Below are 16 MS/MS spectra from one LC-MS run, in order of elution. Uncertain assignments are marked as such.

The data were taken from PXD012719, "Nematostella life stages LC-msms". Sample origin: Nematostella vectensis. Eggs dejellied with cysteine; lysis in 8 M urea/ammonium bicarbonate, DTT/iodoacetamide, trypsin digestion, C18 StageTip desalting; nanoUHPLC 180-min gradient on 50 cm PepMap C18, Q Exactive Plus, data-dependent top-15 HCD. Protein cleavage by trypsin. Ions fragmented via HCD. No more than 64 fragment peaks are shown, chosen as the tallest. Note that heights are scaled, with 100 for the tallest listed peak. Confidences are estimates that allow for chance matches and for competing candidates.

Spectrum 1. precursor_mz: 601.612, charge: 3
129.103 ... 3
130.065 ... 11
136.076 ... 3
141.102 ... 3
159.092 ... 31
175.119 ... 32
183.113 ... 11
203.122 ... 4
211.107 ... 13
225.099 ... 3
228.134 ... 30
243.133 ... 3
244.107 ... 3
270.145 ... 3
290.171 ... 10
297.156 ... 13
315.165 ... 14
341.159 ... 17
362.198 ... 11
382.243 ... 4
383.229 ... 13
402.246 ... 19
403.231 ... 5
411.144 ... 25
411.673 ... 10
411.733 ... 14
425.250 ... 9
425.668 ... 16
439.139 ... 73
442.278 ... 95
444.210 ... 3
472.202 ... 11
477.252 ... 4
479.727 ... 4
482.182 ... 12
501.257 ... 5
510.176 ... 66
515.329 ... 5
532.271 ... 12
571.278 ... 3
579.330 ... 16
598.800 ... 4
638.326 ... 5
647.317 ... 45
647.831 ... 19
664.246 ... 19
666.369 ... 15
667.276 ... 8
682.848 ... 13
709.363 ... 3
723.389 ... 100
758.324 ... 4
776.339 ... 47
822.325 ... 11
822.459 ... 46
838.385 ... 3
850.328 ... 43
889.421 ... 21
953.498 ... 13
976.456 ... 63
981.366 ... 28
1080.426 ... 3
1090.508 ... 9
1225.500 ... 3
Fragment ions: 175.12 y1 | 442.28 y4 | 579.33 y5 | 290.17 y5²⁺ | 666.37 y6 | 723.39 y7 | 362.20 y7²⁺ | 822.46 y8 | 411.73 y8²⁺ | 953.50 y9 | 477.25 y9²⁺ | 598.80 y11²⁺ | 682.85 y13²⁺ | 501.26 y14³⁺ | 439.14 b4 | 510.18 b5 | 664.25 b7 | 850.33 b8 | 425.67 b8²⁺ | 981.37 b9 | 425.25 y4-NH3 | 638.33 y12-H2O²⁺ | 482.18 b9-H2O²⁺ | 411.14 a4 | 225.10 int SH | 244.11 int GW | 341.16 int PGW | 472.20 int PGWM | 159.09 immonium W
Putative IDs:
#1 C(+39.99)GTHAPGWMVGSHPGLR (confidence 0.70)

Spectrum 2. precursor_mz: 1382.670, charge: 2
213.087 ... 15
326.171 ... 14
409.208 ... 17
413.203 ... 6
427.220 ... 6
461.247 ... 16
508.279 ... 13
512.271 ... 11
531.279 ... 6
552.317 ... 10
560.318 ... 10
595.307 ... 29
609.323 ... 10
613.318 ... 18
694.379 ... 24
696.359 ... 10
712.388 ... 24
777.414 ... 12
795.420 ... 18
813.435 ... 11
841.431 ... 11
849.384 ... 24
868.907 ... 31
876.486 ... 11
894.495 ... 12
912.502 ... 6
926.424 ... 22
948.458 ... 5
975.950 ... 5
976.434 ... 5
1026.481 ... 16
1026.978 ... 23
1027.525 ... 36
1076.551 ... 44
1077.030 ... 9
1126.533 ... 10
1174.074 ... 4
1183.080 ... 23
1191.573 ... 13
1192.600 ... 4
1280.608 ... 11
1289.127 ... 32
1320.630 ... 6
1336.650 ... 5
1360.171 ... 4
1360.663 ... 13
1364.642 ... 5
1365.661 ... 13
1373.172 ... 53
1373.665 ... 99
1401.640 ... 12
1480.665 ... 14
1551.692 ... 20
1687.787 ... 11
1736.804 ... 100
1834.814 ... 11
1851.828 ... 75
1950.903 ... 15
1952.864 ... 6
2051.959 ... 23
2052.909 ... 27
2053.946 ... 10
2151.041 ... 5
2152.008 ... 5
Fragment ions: 461.25 y5 | 560.32 y6 | 849.38 y8 | 948.46 y9 | 1076.55 y10 | 1191.57 y11 | 1320.63 y12 | 1480.67 y13 | 1551.69 y14 | 1736.80 y16 | 868.91 y16²⁺ | 1851.83 y17 | 926.42 y17²⁺ | 1950.90 y18 | 975.95 y18²⁺ | 2051.96 y19 | 1026.48 y19²⁺ | 2151.04 y20 | 1126.53 y21²⁺ | 1183.08 y22²⁺ | 1289.13 y24²⁺ | 512.27 b5 | 613.32 b6 | 712.39 b7 | 813.44 b8 | 912.50 b9 | 1027.53 b10 | 1687.79 b16 | 1834.81 y17-NH3 | 1174.07 y22-H2O²⁺ | 1280.61 y24-NH3²⁺ | 595.31 b6-H2O | 694.38 b7-H2O | 795.42 b8-H2O | 894.50 b9-H2O | 1373.17 precursor-H2O²⁺ | 1373.67 precursor-NH3²⁺ | 213.09 int PD | 326.17 int PDL | 413.20 int SPDL | 427.22 int PDLT | 1026.98 y19²⁺ M+1
Putative IDs:
#1 VSPDLTVTVN(+0.98)GKAC(+57.02)EDKVC(+57.02)EVSGAAR as its M+1 isotope (confidence 0.90)
Calculated monoisotopic mass: 2762.3215 Da
Cleavages seen: 17 of 25

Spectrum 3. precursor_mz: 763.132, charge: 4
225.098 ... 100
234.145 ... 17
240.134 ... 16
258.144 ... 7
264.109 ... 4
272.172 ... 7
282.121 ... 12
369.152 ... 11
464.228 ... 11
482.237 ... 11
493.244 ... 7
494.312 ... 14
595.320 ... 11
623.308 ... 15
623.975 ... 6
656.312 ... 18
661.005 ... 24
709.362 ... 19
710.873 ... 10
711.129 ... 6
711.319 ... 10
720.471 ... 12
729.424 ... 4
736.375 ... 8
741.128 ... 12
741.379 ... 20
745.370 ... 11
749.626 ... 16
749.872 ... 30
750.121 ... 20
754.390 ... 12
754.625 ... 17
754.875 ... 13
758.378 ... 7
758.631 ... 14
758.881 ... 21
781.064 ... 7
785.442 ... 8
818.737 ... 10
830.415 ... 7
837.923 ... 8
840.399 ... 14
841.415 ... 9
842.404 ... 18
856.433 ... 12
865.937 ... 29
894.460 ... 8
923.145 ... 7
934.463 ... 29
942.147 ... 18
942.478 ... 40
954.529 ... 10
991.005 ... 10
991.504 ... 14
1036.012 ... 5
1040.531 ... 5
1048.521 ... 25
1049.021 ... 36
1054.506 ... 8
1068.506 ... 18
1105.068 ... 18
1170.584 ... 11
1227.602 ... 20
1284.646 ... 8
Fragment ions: 234.15 y2 | 493.24 y4 | 656.31 y5 | 842.40 y7 | 830.42 y14²⁺ | 865.94 y15²⁺ | 934.46 y16²⁺ | 623.31 y16³⁺ | 991.01 y17²⁺ | 661.01 y17³⁺ | 1048.52 y18²⁺ | 1105.07 y19²⁺ | 1170.58 y20²⁺ | 1227.60 y21²⁺ | 818.74 y21³⁺ | 856.43 y22³⁺ | 923.15 y24³⁺ | 942.15 y25³⁺ | 741.13 y26⁴⁺ | 225.10 b2 | 282.12 b3 | 369.15 b4 | 482.24 b5 | 595.32 b6 | 709.36 b7 | 840.40 b8 | 1068.51 b10 | 837.92 b15²⁺ | 736.38 b20³⁺ | 264.11 b3-H2O | 464.23 b5-H2O | 758.38 precursor-H2O⁴⁺ | 758.63 precursor-NH3⁴⁺ | 240.13 int GSI-H2O | 258.14 int GSI | 741.38 y26⁴⁺ M+1 | 758.88 precursor-NH3⁴⁺ M+1 | 942.48 y25³⁺ M+1 | 991.50 y17²⁺ M+1 | 1049.02 y18²⁺ M+1
Putative IDs:
#1 SHGSIINMIDIHAERPLANHSVYC(+57.02)VSK as its M+1 isotope (confidence 0.99)
Calculated monoisotopic mass: 3047.5069 Da
Cleavages seen: 18 of 26

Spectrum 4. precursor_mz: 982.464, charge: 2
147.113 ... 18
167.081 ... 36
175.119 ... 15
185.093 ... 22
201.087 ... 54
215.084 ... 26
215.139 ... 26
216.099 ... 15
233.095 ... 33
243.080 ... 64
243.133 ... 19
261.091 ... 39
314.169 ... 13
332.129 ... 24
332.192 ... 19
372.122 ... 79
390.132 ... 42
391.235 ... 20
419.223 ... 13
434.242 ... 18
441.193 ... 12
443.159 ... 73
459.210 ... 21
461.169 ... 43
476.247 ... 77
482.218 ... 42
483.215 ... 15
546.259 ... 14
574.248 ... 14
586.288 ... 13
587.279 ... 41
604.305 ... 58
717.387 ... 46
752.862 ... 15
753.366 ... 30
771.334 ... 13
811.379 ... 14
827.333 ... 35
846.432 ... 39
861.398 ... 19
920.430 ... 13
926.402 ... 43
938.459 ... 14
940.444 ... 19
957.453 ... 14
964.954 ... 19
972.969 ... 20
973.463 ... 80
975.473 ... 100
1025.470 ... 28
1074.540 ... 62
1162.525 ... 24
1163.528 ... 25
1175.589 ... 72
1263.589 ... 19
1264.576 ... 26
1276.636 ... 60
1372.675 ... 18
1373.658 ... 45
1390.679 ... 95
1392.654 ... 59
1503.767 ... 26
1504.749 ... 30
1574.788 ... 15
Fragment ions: 175.12 y1 | 482.22 y3 | 827.33 y6 | 926.40 y7 | 1025.47 y8 | 1162.53 y9 | 1263.59 y10 | 752.86 y13²⁺ | 243.13 b2 | 459.21 b4 | 938.46 b9 | 441.19 b4-H2O | 215.14 a2 | 972.97 precursor-H2O²⁺ | 973.46 precursor-NH3²⁺ | 753.37 y13²⁺ M+1 | 1163.53 y9 M+1
Putative IDs:
#1 ELTDLGATHVVTEDFC(+57.02)R as its M+1 isotope (confidence 0.99)
Calculated monoisotopic mass: 1961.9153 Da
Cleavages seen: 9 of 16

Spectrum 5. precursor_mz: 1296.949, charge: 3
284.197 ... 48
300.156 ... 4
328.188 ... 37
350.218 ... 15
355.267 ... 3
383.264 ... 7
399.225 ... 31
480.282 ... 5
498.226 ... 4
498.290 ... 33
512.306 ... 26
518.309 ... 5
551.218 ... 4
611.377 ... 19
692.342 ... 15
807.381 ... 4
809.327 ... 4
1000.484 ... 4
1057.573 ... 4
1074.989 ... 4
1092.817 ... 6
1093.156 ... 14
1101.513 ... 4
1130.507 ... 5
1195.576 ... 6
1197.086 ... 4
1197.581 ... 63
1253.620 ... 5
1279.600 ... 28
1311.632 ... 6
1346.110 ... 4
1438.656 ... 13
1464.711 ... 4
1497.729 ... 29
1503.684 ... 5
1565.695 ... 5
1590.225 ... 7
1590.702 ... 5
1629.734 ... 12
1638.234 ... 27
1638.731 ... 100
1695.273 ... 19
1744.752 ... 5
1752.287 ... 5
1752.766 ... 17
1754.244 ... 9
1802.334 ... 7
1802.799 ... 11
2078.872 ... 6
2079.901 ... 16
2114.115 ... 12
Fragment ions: 692.34 y6 | 807.38 y7 | 1197.58 y11 | 1346.11 y24²⁺ | 1438.66 y26²⁺ | 1590.23 y29²⁺ | 1638.73 y30²⁺ | 1695.27 y31²⁺ | 1752.77 y32²⁺ | 1802.33 y33²⁺ | 284.20 b3 | 383.26 b4 | 498.29 b5 | 611.38 b6 | 1311.63 b13 | 1279.60 y23-H2O²⁺ | 1629.73 y30-H2O²⁺ | 480.28 b5-H2O | 328.19 int IVD
Putative IDs:
#1 AVIVDLPSSEGQN(+0.98)TAQEFGSHC(+57.02)TFIPGHVDSESEIK as its M+2 isotope (confidence 0.75)
#2 AVIVDLPSSEGQNTAQ(+0.98)EFGSHC(+57.02)TFIPGHVDSESEIK as its M+2 isotope (confidence 0.05)

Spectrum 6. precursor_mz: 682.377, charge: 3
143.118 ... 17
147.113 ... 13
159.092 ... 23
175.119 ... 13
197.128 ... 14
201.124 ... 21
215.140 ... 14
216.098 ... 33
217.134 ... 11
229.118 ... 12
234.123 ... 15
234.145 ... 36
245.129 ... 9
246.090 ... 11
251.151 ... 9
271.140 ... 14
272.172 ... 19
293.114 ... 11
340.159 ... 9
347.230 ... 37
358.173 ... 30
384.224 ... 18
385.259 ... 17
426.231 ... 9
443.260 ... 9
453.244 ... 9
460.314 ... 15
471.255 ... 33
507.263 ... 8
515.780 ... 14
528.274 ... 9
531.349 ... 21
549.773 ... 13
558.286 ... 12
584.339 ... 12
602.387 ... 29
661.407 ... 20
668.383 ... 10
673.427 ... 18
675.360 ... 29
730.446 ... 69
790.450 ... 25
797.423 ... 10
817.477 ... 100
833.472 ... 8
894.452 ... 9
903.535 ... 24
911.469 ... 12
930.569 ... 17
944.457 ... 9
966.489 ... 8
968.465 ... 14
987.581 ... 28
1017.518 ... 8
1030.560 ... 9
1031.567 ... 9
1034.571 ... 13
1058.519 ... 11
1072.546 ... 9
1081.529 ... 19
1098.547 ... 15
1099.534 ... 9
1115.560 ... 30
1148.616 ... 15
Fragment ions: 147.11 y1 | 234.15 y2 | 347.23 y3 | 460.31 y4 | 531.35 y5 | 602.39 y6 | 673.43 y7 | 730.45 y8 | 817.48 y9 | 930.57 y10 | 987.58 y11 | 668.38 b5 | 797.42 b6 | 911.47 b7 | 1115.56 b9 | 558.29 b9²⁺ | 894.45 b7-NH3 | 1098.55 b9-NH3 | 549.77 b9-NH3²⁺ | 201.12 int LS | 216.10 int SGA | 229.12 int VE | 251.15 int LH | 271.14 int GAAA
Putative IDs:
#1 (+43.01)-KLHFVENFGLSGAAAIISK (confidence 0.75)
#2 K(+43.01)LHFVENFGLSGAAAIISK (confidence 0.10)

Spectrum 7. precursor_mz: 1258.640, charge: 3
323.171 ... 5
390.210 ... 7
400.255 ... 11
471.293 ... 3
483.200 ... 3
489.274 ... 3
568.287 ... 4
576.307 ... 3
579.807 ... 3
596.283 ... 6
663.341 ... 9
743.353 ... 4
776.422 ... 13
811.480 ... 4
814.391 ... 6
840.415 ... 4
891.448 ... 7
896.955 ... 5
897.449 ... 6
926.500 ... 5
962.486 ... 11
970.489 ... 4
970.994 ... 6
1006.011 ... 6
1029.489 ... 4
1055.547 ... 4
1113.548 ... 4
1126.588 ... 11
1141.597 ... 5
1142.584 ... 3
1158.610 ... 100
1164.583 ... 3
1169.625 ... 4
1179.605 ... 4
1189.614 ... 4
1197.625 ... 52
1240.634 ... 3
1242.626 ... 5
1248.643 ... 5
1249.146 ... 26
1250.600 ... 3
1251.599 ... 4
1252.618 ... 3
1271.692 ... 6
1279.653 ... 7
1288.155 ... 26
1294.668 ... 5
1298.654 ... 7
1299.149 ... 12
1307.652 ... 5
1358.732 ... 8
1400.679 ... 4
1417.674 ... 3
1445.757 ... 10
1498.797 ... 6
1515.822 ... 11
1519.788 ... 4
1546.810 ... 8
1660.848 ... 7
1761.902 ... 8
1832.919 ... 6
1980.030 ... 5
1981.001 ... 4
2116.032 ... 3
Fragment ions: 390.21 y3 | 489.27 y4 | 576.31 y5 | 663.34 y6 | 776.42 y7 | 891.45 y8 | 962.49 y9 | 1158.61 y11 | 579.81 y11²⁺ | 1271.69 y12 | 1358.73 y13 | 1445.76 y14 | 1546.81 y15 | 1660.85 y16 | 1761.90 y17 | 1832.92 y18 | 1980.03 y19 | 1288.16 y24²⁺ | 811.48 b7 | 926.50 b8 | 1055.55 b9 | 1126.59 b10 | 1197.63 b11 | 1294.67 b12 | 1519.79 b14 | 840.42 b15²⁺ | 896.96 b16²⁺ | 970.49 b17²⁺ | 1006.01 b18²⁺ | 1113.55 b20²⁺ | 1307.65 b24²⁺ | 323.17 y6-H2O²⁺ | 1141.60 y11-NH3 | 1179.61 b11-H2O | 1298.65 b24-H2O²⁺ | 1299.15 b24-NH3²⁺ | 1169.63 a11 | 483.20 int PPQC(+57.02) | 596.28 int PPQC(+57.02)I | 743.35 int PPQC(+57.02)IF | 897.45 b16²⁺ M+1 | 970.99 b17²⁺ M+1
Putative IDs:
#1 HKLFTALDEAAPPQC(+57.02)IFATNTSSIPVADISSVTNR as its M+2 isotope (confidence 0.99)
Calculated monoisotopic mass: 3770.8938 Da
Cleavages seen: 24 of 34

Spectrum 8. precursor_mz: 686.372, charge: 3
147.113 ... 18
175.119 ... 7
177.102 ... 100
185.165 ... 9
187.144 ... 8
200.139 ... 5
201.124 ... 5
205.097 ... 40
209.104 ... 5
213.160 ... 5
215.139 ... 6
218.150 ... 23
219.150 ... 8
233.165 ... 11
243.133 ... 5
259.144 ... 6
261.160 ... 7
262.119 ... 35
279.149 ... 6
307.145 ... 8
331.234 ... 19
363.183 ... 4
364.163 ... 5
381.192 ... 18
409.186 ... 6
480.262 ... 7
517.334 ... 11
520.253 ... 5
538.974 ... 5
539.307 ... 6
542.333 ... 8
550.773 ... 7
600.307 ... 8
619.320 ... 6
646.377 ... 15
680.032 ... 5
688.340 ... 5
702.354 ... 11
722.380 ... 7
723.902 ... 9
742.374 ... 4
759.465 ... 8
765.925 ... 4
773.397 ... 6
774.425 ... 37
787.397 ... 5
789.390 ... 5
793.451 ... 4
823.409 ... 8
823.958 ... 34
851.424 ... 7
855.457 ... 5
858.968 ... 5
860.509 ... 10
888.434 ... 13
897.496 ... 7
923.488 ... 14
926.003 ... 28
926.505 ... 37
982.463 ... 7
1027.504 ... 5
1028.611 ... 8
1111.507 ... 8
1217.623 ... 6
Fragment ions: 147.11 y1 | 218.15 y2 | 331.23 y3 | 517.33 y5 | 646.38 y6 | 759.47 y7 | 860.51 y8 | 723.90 y13²⁺ | 774.43 y14²⁺ | 823.96 y15²⁺ | 897.50 y16²⁺ | 926.00 y17²⁺ | 205.10 b2 | 262.12 b3 | 409.19 b4 | 1027.50 b9 | 200.14 y2-H2O | 201.12 y2-NH3 | 177.10 a2 | 381.19 a4 | 680.03 precursor-NH3³⁺ | 185.17 int VL-CO | 187.14 int TI-CO | 213.16 int VL | 215.14 int TI | 243.13 int IE | 520.25 int TFRD | 926.51 y17²⁺ M+1
Putative IDs:
#1 GFGFVTFRDPATIESVLAK as its M+2 isotope (confidence 0.99)
Calculated monoisotopic mass: 2054.0837 Da
Cleavages seen: 13 of 18

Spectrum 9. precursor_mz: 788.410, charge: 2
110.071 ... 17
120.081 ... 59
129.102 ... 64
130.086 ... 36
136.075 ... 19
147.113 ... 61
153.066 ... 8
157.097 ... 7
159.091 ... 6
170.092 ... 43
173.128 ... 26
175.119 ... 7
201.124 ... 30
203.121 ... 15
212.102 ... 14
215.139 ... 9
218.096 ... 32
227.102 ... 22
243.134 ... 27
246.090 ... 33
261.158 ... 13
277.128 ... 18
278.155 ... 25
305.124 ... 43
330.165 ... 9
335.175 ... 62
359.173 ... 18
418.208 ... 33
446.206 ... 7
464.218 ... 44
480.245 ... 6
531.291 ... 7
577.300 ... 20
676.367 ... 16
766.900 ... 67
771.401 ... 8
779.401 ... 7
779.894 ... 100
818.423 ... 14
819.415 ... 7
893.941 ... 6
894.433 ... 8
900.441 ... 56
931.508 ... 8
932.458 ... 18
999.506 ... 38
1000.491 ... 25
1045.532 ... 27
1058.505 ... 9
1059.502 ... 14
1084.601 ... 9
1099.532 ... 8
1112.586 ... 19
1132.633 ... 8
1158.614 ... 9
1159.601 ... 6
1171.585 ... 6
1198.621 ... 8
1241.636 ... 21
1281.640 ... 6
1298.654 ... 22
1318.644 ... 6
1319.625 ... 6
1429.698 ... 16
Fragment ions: nothing assigned
Putative IDs: unidentified

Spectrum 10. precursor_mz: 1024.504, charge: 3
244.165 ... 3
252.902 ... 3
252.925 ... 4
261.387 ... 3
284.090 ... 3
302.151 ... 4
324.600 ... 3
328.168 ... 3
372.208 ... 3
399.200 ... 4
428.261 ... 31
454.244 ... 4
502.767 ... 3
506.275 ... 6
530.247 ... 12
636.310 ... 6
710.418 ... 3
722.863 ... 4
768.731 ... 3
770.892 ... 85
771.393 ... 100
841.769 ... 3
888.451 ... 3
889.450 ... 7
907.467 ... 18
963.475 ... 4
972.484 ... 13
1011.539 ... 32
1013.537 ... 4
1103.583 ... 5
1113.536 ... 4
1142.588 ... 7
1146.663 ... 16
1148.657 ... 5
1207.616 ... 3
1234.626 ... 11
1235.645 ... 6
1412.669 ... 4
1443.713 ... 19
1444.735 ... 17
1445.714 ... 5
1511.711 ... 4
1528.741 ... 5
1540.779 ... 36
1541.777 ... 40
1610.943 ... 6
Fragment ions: 428.26 y4 | 1011.54 y9 | 506.28 y9²⁺ | 1142.59 y10 | 1443.71 y13 | 1540.78 y14 | 770.89 y14²⁺ | 907.47 b11 | 1103.58 b13 | 1234.63 b14 | 1528.74 b16 | 889.45 b11-H2O | 1511.71 b16-NH3 | 244.17 a3 | 302.15 int PGF | 328.17 int PVM | 399.20 int PPGF | 530.25 int PPGFM | 771.39 y14²⁺ M+1 | 1541.78 y14 M+1
Putative IDs:
#1 LSAPAQGPGGAPVMYMPPGFMPMQQVPVGR as its M+3 isotope (confidence 0.90)
Calculated monoisotopic mass: 3067.4904 Da
Cleavages seen: 8 of 29

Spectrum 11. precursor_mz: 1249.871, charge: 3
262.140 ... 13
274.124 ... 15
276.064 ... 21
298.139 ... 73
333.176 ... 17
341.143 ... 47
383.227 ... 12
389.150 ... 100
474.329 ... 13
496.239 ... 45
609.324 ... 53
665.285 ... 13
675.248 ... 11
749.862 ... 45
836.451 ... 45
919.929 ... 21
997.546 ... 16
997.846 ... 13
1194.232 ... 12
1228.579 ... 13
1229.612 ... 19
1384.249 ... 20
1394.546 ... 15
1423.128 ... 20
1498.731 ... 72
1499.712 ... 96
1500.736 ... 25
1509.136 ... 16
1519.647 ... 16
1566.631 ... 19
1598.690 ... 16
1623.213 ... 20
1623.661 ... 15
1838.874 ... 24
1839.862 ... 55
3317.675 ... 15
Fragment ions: 262.14 y2 | 333.18 y3 | 496.24 y4 | 609.32 y5 | 836.45 y7 | 1229.61 y10 | 1498.73 y13 | 749.86 y13²⁺ | 1838.87 y16 | 919.93 y16²⁺ | 389.15 b3 | 274.12 int C(+57.02)I | 276.06 int DC(+57.02) | 341.14 int PNE
Putative IDs:
#1 IDC(+57.02)IDNGDGSC(+57.02)DVHYWPNEPGDYMVNILYADK as its M+2 isotope (confidence 0.75)
#2 IDC(+57.02)IDN(+0.98)GDGSC(+57.02)DVHYWPNEPGDYMVNILYADK as its M+1 isotope (confidence 0.10)

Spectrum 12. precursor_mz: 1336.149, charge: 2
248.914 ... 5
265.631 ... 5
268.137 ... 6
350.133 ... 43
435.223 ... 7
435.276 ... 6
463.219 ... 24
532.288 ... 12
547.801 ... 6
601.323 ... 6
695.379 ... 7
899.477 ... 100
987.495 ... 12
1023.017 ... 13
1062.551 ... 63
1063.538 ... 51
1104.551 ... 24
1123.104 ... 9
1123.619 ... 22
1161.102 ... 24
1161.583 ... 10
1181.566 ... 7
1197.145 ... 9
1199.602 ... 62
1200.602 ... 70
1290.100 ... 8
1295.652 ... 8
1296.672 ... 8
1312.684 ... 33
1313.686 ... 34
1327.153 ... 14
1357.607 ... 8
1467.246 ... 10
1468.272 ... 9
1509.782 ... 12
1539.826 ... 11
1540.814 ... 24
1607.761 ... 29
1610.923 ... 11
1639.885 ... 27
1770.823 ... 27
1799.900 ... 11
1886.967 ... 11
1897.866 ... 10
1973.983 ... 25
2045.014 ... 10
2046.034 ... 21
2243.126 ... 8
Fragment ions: 435.28 y3 | 899.48 y7 | 1062.55 y8 | 1199.60 y9 | 1312.68 y10 | 1540.81 y12 | 1639.89 y13 | 1799.90 y14 | 1886.97 y15 | 1973.98 y16 | 987.50 y16²⁺ | 2045.01 y17 | 1023.02 y17²⁺ | 1104.55 y18²⁺ | 1161.10 y19²⁺ | 350.13 b3 | 463.22 b4 | 1295.65 y10-NH3 | 1327.15 precursor-NH3²⁺ | 1200.60 y9 M+1 | 1313.69 y10 M+1 | 2046.03 y17 M+1
Putative IDs:
#1 YADLYASSC(+57.02)VN(+0.98)LLHYPFGYLFR as its M+1 isotope (confidence 0.75)
#2 YADLYASSC(+57.02)VNLLHYPFGYLFR as its M+2 isotope (confidence 0.15)

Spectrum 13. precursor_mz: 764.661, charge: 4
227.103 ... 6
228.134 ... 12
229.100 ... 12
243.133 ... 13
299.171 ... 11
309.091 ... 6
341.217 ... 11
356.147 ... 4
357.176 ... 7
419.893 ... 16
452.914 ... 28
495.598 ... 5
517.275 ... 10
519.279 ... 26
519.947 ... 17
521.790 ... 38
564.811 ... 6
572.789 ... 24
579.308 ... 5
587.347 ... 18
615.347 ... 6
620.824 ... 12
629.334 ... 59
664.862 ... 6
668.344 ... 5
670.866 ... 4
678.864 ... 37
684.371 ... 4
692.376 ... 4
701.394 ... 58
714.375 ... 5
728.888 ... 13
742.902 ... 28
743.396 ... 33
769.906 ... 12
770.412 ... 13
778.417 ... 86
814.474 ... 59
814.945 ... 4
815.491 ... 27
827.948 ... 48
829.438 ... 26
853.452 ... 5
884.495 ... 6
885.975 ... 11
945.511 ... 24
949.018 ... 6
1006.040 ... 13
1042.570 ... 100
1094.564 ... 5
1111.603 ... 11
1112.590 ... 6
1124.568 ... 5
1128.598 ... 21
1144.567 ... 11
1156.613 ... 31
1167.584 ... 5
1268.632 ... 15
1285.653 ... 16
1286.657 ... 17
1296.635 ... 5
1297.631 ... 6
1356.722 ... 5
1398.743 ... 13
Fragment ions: 587.35 y5 | 701.39 y6 | 814.47 y7 | 945.51 y8 | 1042.57 y9 | 521.79 y9²⁺ | 1156.61 y10 | 1285.65 y11 | 1398.74 y12 | 1144.57 b10 | 572.79 b10²⁺ | 629.33 b11²⁺ | 419.89 b11³⁺ | 1356.72 b12 | 678.86 b12²⁺ | 452.91 b12³⁺ | 742.90 b13²⁺ | 495.60 b13³⁺ | 778.42 b14²⁺ | 519.28 b14³⁺ | 827.95 b15²⁺ | 884.50 b16²⁺ | 949.02 b17²⁺ | 1006.04 b18²⁺ | 684.37 y6-NH3 | 1268.63 y11-NH3 | 620.82 b11-NH3²⁺ | 769.91 b14-NH3²⁺ | 227.10 int PE | 228.13 int VQ | 229.10 int PM | 243.13 int IE | 299.17 int VQA | 341.22 int QLV | 356.15 int PEE | 357.18 int IEN | 770.41 b14-NH3²⁺ M+1 | 1286.66 y11 M+1
Putative IDs:
#1 RTGKPEEFAQLVQAVIENPMINGEIIR as its M+3 isotope (confidence 0.99)
Calculated monoisotopic mass: 3051.6175 Da
Cleavages seen: 13 of 26

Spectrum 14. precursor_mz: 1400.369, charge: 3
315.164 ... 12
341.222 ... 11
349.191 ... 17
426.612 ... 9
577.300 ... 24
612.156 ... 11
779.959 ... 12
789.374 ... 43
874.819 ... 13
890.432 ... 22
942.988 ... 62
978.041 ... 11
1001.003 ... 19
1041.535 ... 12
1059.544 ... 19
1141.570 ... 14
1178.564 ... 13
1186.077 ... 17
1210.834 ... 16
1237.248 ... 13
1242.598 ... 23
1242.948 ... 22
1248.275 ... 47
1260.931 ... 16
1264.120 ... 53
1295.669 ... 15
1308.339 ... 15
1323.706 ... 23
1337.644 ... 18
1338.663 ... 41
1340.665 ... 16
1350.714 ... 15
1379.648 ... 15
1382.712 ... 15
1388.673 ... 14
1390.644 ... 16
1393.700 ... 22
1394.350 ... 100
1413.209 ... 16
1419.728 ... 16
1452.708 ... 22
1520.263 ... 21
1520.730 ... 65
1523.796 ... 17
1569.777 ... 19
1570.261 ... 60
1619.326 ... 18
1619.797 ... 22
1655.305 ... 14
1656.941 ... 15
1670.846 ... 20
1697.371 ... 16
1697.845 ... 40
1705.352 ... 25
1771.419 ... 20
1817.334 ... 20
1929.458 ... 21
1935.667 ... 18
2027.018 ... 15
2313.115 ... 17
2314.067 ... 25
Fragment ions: 349.19 y3 | 577.30 y5 | 789.37 y7 | 890.43 y8 | 942.99 y18²⁺ | 1264.12 y24²⁺ | 1337.64 y25²⁺ | 1520.26 y28²⁺ | 1569.78 y29²⁺ | 1619.33 y30²⁺ | 1697.37 y32²⁺ | 341.22 b3 | 1059.54 b10 | 1295.67 b12 | 1523.80 b14 | 1670.85 b15 | 2313.12 b21 | 1041.54 b10-H2O | 1141.57 b11-NH3 | 1393.70 precursor-H2O³⁺
Putative IDs:
#1 NLLDQGYGVVVHDIFPESVDDLRQLGAGVAETPDEVAMK as its M+2 isotope (confidence 0.80)
#2 NLLDQGYGVVVHDIFPESVDDLRQ(+0.98)LGAGVAETPDEVAMK as its M+1 isotope (confidence 0.05)

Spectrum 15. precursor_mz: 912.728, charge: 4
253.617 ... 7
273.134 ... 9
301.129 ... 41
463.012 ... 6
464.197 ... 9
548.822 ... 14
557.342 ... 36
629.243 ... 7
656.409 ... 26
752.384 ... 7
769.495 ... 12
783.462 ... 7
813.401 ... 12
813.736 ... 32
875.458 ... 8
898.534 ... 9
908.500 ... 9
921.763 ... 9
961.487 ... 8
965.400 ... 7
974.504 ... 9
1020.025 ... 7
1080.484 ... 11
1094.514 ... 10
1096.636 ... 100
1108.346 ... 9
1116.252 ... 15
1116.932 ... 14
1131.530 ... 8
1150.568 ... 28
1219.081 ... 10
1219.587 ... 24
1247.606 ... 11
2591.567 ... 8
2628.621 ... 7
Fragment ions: 557.34 y5 | 656.41 y6 | 769.50 y7 | 898.53 y8 | 1096.64 y10 | 548.82 y10²⁺ | 301.13 b2 | 464.20 b3 | 1150.57 b18²⁺ | 1219.08 b19²⁺ | 273.13 a2 | 1219.59 b19²⁺ M+1
Putative IDs:
#1 HYYWNLTNEGITYLRDFLHLPTEIVPATLR as its M+2 isotope (confidence 0.70)
#2 HYYWNLTN(+0.98)EGITYLRDFLHLPTEIVPATLR as its M+1 isotope (confidence 0.10)
#3 HYYWN(+0.98)LTNEGITYLRDFLHLPTEIVPATLR as its M+1 isotope (confidence 0.10)

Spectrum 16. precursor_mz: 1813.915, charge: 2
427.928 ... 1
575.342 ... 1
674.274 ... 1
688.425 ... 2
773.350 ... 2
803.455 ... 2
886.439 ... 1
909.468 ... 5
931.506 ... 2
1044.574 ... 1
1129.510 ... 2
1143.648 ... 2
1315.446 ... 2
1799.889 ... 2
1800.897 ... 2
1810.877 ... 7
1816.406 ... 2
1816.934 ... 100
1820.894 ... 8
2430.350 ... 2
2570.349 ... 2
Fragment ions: 1816.93 y15 | 886.44 b8 | 1799.89 y15-NH3 | 1800.90 y15-NH3 M+1
Putative IDs:
#1 EEGLNPVFHQLDITSQESINKLRDYLSSTYK as its M+2 isotope (confidence 0.30)
#2 EEGLNPVFHQLDITSQESIN(+0.98)KLRDYLSSTYK as its M+1 isotope (confidence 0.05)